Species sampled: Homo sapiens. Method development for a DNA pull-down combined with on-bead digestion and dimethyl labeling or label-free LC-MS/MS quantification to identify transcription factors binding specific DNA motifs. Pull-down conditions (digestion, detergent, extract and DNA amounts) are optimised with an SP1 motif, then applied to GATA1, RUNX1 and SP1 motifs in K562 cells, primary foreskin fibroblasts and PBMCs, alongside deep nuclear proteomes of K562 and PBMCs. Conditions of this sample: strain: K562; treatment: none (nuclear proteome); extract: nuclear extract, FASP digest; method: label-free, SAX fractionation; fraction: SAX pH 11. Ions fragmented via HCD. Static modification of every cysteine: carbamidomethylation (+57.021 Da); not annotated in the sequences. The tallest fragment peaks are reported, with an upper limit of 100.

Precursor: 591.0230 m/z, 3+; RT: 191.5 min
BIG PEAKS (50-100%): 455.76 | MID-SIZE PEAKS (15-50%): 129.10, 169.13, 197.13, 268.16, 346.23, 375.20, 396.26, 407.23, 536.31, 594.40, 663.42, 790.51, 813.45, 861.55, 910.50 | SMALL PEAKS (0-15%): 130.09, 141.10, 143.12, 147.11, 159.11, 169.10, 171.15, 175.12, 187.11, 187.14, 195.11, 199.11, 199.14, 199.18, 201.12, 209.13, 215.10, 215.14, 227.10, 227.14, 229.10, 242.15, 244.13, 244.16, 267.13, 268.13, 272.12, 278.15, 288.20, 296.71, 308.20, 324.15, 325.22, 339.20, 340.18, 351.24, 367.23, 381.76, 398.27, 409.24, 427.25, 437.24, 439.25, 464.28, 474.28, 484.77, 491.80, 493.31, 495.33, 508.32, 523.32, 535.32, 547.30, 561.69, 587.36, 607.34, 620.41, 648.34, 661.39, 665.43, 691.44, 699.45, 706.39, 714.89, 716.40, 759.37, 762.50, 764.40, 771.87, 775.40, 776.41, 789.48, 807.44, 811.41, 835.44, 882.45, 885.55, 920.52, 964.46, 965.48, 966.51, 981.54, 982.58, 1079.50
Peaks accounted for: 147.11 = y1 +K | 278.15 = y2 +M | 375.20 = y3 +P | 474.28 = y4 +V | 716.40 = y6 +EL | 813.45 = y7 +P | 407.23 = y7^2+ | 910.50 = y8 +P | 455.76 = y8^2+ | 981.54 = y9 +A | 199.14 = b2 +VV | 594.40 = b6 | 346.23 = b7^2+ +P | 790.51 = b8 +V | 861.55 = b9 +A | 129.10 = y1-H2O | 130.09 = y1-NH3 | 171.15 = a2 | 141.10 = internal AP-CO | 169.10 = internal AP | 169.13 = internal PV-CO | 195.11 = internal PP | 197.13 = internal PV | 199.11 = internal PE-CO | 227.10 = internal PE | 229.10 = internal PM | 268.16 = internal PVA | 324.15 = internal PPE | 325.22 = internal VKP | 339.20 = internal APVA | 340.18 = internal PEL | 367.23 = internal VAPV | 396.26 = internal KPVA | 437.24 = internal PPEL | 439.25 = internal PELV | 464.28 = internal PVAPV | 535.32 = internal PVAPVA | 536.31 = internal PPELV
Rank 1: VVKPVAPVAPPELVPMK 99%
Modified residues: none; Molecular formula: C84H143N19O20S; Calculated monoisotopic mass: 1770.0477 Da; Precursor error: -0.3 ppm; Organism: Homo sapiens; Precursor neutral mass: 1770.047 Da